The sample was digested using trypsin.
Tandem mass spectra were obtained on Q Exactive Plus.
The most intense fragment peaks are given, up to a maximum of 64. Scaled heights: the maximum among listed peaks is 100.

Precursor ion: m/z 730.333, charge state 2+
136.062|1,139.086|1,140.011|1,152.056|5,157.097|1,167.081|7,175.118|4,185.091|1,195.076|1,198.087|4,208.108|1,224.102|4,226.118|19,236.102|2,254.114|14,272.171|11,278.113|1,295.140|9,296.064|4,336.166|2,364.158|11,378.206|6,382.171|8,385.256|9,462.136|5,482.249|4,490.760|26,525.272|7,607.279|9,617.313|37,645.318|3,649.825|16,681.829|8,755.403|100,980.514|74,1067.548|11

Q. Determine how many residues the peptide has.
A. Residue count: 14.

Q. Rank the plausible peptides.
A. AGS(ph)PSPQPSGELPR
Confidence in the match: near certain

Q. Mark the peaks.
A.
157.097,internal-PS-CO
167.081,internal-PS-H2O
175.118,y1
185.091,internal-PS
198.087,b3-H3PO4
226.118,internal-PQ
272.171,y2
295.140,b4-H3PO4
296.064,b3
378.206,y7²⁺
382.171,b5-H3PO4
385.256,y3
462.136,b5-H2O
482.249,y9-NH3²⁺
490.760,y9²⁺
525.272,y10-H2O²⁺
607.279,b7-H3PO4
617.313,y12-H3PO4²⁺
755.403,y7
980.514,y9
1067.548,y10

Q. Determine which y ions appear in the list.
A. y1, y2, y3, y7, y9 and y10.

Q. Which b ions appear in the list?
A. b3.